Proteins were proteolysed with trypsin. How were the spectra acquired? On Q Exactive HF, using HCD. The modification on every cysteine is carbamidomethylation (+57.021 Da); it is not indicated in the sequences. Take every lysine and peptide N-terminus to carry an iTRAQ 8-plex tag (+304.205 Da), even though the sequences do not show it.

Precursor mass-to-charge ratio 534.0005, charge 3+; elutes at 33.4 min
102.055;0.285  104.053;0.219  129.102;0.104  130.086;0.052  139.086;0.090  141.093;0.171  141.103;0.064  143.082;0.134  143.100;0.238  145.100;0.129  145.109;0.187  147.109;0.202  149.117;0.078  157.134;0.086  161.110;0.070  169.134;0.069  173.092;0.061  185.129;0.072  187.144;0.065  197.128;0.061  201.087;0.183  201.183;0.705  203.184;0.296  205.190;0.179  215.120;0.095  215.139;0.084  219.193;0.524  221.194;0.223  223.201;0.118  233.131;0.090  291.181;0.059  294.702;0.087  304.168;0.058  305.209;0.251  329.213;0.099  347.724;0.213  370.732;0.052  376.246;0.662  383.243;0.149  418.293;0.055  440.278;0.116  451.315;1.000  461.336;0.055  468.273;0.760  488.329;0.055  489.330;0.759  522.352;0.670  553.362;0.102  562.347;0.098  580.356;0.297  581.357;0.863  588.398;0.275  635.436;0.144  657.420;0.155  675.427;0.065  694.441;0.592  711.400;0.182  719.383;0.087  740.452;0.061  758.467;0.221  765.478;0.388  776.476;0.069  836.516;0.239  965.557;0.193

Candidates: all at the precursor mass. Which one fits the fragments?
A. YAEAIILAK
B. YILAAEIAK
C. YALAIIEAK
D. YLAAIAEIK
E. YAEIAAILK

The answer is B. Series b and y, matched ions: 5 for A, 9 for B, 4 for C, 4 for D and 2 for E.

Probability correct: 0.99
Interpreted peaks:
- imm E, 102.055
- tag ion, 305.209
- a1, 440.278
- y1, 451.315
- b1, 468.273
- y2, 522.352
- a2, 553.362
- b2, 581.357
- y3, 635.436
- b3, 694.441
- b4, 765.478
- b5, 836.516
- b6, 965.557